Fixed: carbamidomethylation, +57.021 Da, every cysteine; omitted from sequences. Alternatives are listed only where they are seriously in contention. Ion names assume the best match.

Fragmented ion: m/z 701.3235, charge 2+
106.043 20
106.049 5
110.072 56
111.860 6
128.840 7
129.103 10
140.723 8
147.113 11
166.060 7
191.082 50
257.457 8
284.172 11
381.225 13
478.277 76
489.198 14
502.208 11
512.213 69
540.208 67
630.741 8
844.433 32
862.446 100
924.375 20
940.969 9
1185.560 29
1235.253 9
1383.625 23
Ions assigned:
y1	147.113
y2	284.172
y3	381.225
y4	478.277
y8	862.446
y11	1185.560
b5	540.208
b9	924.375
y1-18	129.103
y8-18	844.433
b10-18(2+)	502.208
a5	512.213
imm. H	110.072
Proposed peptides:
1. TDEGHPEGTPPHK [very strong, 99%]
Calculated monoisotopic mass: 1400.6321 Da
Precursor error: +0.3 ppm
Explained intensity: 74%
From protein: Acyl-CoA dehydrogenase (mmgC6, A0ABY3YV87)
Precursor neutral mass: 1400.632 Da

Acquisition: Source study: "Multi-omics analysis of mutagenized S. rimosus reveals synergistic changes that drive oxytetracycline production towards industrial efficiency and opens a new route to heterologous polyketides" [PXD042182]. The sample originates from Streptomyces rimosus subsp. rimosus. Recorded for this sample: material: cells. The protease here was trypsin. Analysis was carried out on Q Exactive HF. The peak lists were processed by MaxQuant, which moves fragments of known charge to their 1+ m/z.